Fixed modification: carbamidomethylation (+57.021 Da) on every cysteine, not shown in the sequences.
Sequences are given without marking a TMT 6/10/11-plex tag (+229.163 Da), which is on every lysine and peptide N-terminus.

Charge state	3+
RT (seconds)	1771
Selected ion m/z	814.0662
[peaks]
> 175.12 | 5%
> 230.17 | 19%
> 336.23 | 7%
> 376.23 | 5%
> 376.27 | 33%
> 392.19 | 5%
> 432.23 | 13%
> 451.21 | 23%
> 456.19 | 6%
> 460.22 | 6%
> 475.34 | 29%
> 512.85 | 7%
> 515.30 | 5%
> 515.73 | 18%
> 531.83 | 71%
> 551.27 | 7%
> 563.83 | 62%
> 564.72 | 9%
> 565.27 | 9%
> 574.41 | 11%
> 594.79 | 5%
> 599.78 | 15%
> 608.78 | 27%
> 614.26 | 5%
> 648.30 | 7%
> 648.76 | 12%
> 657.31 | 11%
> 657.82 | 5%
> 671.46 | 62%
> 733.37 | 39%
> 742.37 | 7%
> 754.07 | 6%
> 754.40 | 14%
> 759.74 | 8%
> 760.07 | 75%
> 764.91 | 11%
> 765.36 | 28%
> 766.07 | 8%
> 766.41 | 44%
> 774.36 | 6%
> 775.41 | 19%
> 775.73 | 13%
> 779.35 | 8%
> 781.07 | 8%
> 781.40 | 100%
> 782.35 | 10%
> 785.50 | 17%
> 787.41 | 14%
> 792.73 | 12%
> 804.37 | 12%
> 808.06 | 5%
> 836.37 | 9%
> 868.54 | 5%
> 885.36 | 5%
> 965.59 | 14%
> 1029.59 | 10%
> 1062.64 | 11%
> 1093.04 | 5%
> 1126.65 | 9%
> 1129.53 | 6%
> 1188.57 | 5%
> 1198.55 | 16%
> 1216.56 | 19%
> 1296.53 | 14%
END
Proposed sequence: SDS[+79.9663]REDEVSPPM[+15.9949]NPVVK
Match probability: 90%
Could also be: S[+79.9663]DSREDEVSPPM[+15.9949]NPVVK 5%
Mods: phosphorylation on S3 and oxidation on M12
Molecular formula: C94[13C]8H169N24[15N]2O38PS
Calculated mass: 2439.1759 Da
Precursor error: +0.4 ppm
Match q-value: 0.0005
Neutral mass: 2439.177 Da
Residues whose order the peaks leave open: S1-D2, S3-E7, P11-M12
Annotation, assuming the first: 781.40 precursor-H3PO4+++, 531.83 y8-CH4SO++, 671.46 y4+, 563.83 y8++, 376.27 y1+, 475.34 y2+, 608.78 b9-H3PO4++, 451.21 b6-H3PO4++, 230.17 whole tag, 1216.56 b9-H3PO4+, 515.73 b7-H3PO4++, 785.50 y5+, 965.59 y7-CH4SO+, 1296.53 b9-H2O+, 432.23 b2+, 648.76 b9-H2O++, 792.73 precursor-CH4SO+++, 1062.64 y8-CH4SO+, 657.31 b10-H3PO4++, 574.41 y3+, 1029.59 y7+, 836.37 b13-H3PO4++, 565.27 b8-H3PO4++, 564.72 b7++, 1126.65 y8+, 779.35 b12-H3PO4++, 336.23 y4++, 456.19 PPM[+15.9949]N internal, 1129.53 b8-H3PO4+, 808.06 precursor-H2O+++, 515.30 y7++, 614.26 b8++, 868.54 y6-CH4SO+, 885.36 b13++

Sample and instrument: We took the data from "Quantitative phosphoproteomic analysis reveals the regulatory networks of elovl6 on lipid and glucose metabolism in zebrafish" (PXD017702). The sample under study is from Danio rerio. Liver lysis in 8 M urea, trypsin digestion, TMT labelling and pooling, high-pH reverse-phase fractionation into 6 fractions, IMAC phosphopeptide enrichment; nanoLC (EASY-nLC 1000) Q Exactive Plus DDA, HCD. The sample: material: liver; extract: IMAC phosphopeptide enrichment; tmt mix: wild type and elovl6 knockout livers. The enzyme used for digestion was trypsin. Setup: Q Exactive Plus, HCD.